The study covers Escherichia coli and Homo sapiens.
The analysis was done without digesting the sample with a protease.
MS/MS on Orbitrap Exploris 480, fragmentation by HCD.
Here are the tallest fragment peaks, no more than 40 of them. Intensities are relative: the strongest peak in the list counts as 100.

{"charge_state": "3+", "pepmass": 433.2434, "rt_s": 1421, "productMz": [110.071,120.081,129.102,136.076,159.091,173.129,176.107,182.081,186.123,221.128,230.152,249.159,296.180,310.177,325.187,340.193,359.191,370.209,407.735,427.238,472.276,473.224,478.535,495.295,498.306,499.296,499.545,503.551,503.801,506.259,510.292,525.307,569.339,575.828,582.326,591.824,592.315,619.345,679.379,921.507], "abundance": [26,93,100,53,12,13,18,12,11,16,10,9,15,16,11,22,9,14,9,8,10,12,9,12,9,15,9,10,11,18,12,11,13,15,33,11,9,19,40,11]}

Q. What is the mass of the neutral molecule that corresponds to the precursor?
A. The neutral mass is 1296.708 Da, from (m/z − 1.00728) × 3.

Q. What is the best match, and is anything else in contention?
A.
  FTKELPSGKKY	99%

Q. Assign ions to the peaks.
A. y1 182.08, y2 310.18, y4 495.30, y5 582.33, y6 679.38, y6++ 340.19, y8 921.51, y9++ 525.31, y10++ 575.83, b4 506.26, b5 619.35, a2 221.13, p-H2O+++ 427.24, int GK 186.12, int TK 230.15, int TKE 359.19, int PSGK 370.21, int TKEL 472.28, int PSGKK 498.31, immonium F 120.08, immonium Y 136.08